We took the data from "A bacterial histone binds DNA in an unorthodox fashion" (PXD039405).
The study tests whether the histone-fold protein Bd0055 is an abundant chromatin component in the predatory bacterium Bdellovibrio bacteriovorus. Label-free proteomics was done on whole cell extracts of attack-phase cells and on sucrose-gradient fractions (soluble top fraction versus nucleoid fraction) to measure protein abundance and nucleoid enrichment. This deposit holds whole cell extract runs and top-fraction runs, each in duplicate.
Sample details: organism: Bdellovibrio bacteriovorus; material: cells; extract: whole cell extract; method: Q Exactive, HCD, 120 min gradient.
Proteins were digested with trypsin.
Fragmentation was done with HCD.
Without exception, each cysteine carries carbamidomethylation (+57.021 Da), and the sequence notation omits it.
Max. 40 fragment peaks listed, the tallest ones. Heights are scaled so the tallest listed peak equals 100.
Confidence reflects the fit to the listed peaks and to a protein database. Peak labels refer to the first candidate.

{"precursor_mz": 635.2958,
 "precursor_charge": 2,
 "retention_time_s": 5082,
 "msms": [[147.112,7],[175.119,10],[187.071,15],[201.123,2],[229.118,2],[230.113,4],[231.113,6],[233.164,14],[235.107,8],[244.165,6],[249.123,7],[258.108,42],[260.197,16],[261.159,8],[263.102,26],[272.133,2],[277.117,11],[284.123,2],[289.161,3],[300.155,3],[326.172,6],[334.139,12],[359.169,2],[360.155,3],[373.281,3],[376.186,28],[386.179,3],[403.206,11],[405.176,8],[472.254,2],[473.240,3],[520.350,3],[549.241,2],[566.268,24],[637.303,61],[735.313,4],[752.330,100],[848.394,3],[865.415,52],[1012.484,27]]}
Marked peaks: 175.12 = y1, 289.16 = y2, 403.21 = y3, 566.27 = y4, 637.30 = y5, 752.33 = y6, 865.42 = y7, 1012.48 = y8, 258.11 = b3, 405.18 = b4, 272.13 = y2-NH3, 386.18 = y3-NH3, 549.24 = y4-NH3, 848.39 = y7-NH3, 230.11 = a3, 187.07 = GE internal, 201.12 = LD-CO internal, 229.12 = LD internal, 233.16 = FL-CO internal, 235.11 = AY internal, 249.12 = EF-CO internal, 261.16 = FL internal, 277.12 = EF internal, 300.16 = LDA internal, 334.14 = GEF internal, 376.19 = FLD internal
Top hit: AGEFLDAYNNR, 99%
Theoretical neutral mass: 1268.5786 Da
Precursor error: -1.2 ppm
Intensity explained: 84%
Backbone bonds with an ion: 8 of 10
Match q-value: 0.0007
Taxon: Bdellovibrio bacteriovorus
Measured neutral mass: 1268.577 Da
Order not fixed by the main ion series: A1-E3